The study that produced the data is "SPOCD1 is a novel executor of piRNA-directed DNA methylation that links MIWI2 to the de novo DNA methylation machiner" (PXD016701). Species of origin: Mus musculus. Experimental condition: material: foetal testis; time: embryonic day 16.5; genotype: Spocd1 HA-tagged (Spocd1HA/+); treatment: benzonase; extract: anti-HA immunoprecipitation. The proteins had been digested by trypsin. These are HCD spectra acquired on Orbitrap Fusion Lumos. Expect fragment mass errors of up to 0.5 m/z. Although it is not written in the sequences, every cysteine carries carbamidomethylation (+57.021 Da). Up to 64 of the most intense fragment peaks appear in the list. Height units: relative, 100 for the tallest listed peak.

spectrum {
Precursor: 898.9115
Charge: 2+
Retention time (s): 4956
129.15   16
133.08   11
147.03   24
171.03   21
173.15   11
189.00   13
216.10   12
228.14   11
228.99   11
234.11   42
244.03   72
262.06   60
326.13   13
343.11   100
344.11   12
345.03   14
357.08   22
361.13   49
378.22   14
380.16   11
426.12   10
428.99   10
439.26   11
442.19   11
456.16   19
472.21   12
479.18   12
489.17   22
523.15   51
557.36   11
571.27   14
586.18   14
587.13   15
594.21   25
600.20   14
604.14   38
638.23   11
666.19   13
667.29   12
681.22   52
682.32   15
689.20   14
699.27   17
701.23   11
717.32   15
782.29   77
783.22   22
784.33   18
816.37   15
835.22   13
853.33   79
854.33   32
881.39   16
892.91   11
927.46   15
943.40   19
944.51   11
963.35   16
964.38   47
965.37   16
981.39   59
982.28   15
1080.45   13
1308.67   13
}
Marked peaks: y1 +K 147.03; y2 +S 234.11; y4 +CE 523.15; y5 +A 594.21; y6 +S 681.22; y7 +T 782.29; y8 +A 853.33; y9 +Q 981.39; y10 +V 1080.45; y12 +DL 1308.67; b2 +CT 262.06; b3 +V 361.13; b4 +Q 489.17; b5 +D 604.14; b6 +L 717.32; b7 +V 816.37; y1-18 129.15; y2-18 216.10; y9-18 963.35; y9-17 964.38; b2-18 244.03; b3-18 343.11; b4-17 472.21; b5-18 586.18; b5-17 587.13; b6-18 699.27; b8-17 927.46; a1 133.08; a6 689.20; y6 13C 682.32; y7 13C 783.22; y8 13C 854.33; y9-17 13C 965.37; y9 13C 982.28
Best hit: CTVQDLVQATSACESK, high, 99%
Mods: only the fixed ones
Formula: C71H121N21O29S2
Intensity explained: 73%
Observed mass: 1795.808 Da